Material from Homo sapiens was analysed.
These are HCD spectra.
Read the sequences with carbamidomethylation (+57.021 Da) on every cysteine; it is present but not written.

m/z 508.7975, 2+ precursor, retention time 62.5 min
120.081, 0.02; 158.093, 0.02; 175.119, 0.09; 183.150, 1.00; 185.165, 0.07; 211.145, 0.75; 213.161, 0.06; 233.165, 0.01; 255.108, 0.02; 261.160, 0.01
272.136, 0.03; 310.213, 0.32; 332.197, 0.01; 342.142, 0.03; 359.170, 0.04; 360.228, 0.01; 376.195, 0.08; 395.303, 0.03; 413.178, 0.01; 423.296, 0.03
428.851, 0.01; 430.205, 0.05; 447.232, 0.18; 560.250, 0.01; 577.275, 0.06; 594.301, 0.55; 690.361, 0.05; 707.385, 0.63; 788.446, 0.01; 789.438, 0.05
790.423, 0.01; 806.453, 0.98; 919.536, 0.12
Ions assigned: y1+ (175.119); y3+ (376.195); y4+ (447.232); y5+ (594.301); y6+ (707.385); y7+ (806.453); y8+ (919.536); b2+ (211.145); b3+ (310.213); b4+ (423.296); y1-NH3+ (158.093); y2-NH3+ (272.136); y3-NH3+ (359.170); y4-NH3+ (430.205); y5-NH3+ (577.275); y6-NH3+ (690.361); y7-H2O+ (788.446); a2+ (183.150); a4+ (395.303); int. IV-CO (185.165); int. IV (213.161); int. IF-CO (233.165); int. IF (261.160); int. IFA (332.197); int. VIF (360.228); imm. F (120.081)
Leading candidate: PIVIFASNR
Probability: 0.99
PTMs: none
Formula: C47H77N13O12
Theoretical neutral mass: 1015.5815 Da
Intensity explained: 97%
Bonds covered: 7 of 8
From protein: RuvB-like 1 (RUVBL1, Q9Y265)
Position in protein: 325-333
Species: Homo sapiens
Residues the ladder does not order: S7-N8